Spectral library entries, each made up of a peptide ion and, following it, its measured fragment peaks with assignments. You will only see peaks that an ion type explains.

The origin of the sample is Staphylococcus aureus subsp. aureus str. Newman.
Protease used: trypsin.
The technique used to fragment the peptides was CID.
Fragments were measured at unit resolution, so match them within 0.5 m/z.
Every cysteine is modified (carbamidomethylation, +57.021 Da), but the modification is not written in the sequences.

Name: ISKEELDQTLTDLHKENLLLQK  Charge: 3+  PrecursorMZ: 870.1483
458.34 6 b4
562.12 13 y9^2
587.49 6 b5
618.61 25 y10^2
700.42 13 b6
728.73 10 y6
783.35 9 y13^2
803.81 88 y20^3 or b14-H2O^2
812.71 6 b14^2
815.51 18 b7
816.43 8 b7 13C
832.87 70 y21^3
857.56 12 y7
897.84 23 y15^2
955.33 45 y16^2
985.70 19 y8
986.78 9 y8 13C
1002.85 6 y17-H2O^2
1011.84 45 y17^2
1076.44 72 y18^2
1111.33 19 b19^2
1122.90 12 y9
1123.81 8 y9 13C
1140.94 100 y19^2
1167.94 20 b20^2
1204.89 16 y20^2
1232.00 16 b21^2
1373.80 17 b12
1374.81 12 b12 13C
Estimated confidence: 0.99

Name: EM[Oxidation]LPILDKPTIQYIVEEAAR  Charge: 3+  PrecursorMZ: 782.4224
390.25 6 b3
446.25 8 y4
575.26 18 y5
576.26 6 y5 13C
582.32 9 b5-H2O
653.06 28 y17^3
674.37 41 y6
675.41 17 y6 13C
690.78 10 y18^3
695.53 10 y12^2 or b6-H2O
713.58 6 b6
759.74 9 y13^2
770.93 21 b13-H2O^2
817.32 22 y14^2
828.45 7 b7
873.85 28 y15^2
950.52 14 y8
978.96 100 y17^2
1078.62 9 y9
1079.59 7 y9 13C
Estimated confidence: 0.99

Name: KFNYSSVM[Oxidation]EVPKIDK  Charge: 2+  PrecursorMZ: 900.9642
375.21 7 y3
525.33 5 a4
553.35 5 b4
582.43 11 y5-H2O
600.39 51 y5
601.44 9 y5 13C
623.26 5 b5-NH3
699.46 11 y6
763.57 8 y13^2
770.60 20 b13^2
808.49 5 b7-H2O
828.04 100 b14^2 or y14-H2O^2
836.86 39 y14^2
891.84 23 prec-H2O^2
1074.66 5 y9
1102.50 16 b9
1161.76 11 y10
1183.64 5 b10-H2O
1201.56 54 b10
1202.57 22 b10 13C
1248.66 17 y11
1411.81 6 y12
1426.78 5 b12
1525.83 5 y13
Estimated confidence: 0.99

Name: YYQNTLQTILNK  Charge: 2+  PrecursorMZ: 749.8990
261.25 17 y2
299.17 33 a2
327.22 19 b2
374.24 56 y3
487.45 25 y4
569.42 29 b4
588.34 73 y5
668.51 19 y11^2
670.38 21 b5
699.44 17 y6-NH3
716.51 68 y6
717.64 23 y6 13C
741.04 100 prec-H2O^2
829.58 69 y7
893.48 18 b7-H2O
911.51 33 b7
930.48 39 y8
1026.68 24 y9-H2O
1044.76 91 y9
1125.66 27 b9
1172.77 48 y10
1238.66 31 b10
Estimated confidence: 0.99